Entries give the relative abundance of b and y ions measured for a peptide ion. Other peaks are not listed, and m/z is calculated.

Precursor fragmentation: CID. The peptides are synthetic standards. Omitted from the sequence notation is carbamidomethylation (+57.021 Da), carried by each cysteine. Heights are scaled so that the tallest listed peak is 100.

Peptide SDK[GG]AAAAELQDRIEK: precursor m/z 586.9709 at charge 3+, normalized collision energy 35
258.624 2 b4++
273.174 2 y4++
389.239 2 y3
551.299 6 y9++
587.278 6 b5
658.315 100 b6
660.367 5 y5
685.837 2 b12++
729.353 2 b7
742.379 1 b13++
778.923 44 y13++
788.426 8 y6
806.900 4 b14++
836.437 3 y14++
858.395 3 b8
901.510 4 y7
1030.553 1 y8
1214.565 1 b11

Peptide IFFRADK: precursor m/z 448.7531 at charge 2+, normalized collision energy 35
147.113 11 y1
261.160 16 b2
262.140 3 y2
318.677 3 y5++
333.177 3 y3
375.700 1 b6++
392.211 35 y6++
408.228 1 b3
489.278 5 y4
564.329 3 b4
635.366 4 b5
636.346 100 y5
750.393 52 b6
783.415 30 y6

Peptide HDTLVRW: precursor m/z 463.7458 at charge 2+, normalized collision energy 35
205.097 6 y1
253.093 73 b2
354.141 7 b3
361.198 39 y2
467.225 1 b4
566.293 11 b5
573.351 18 y4
674.398 100 y5
722.394 5 b6
789.425 70 y6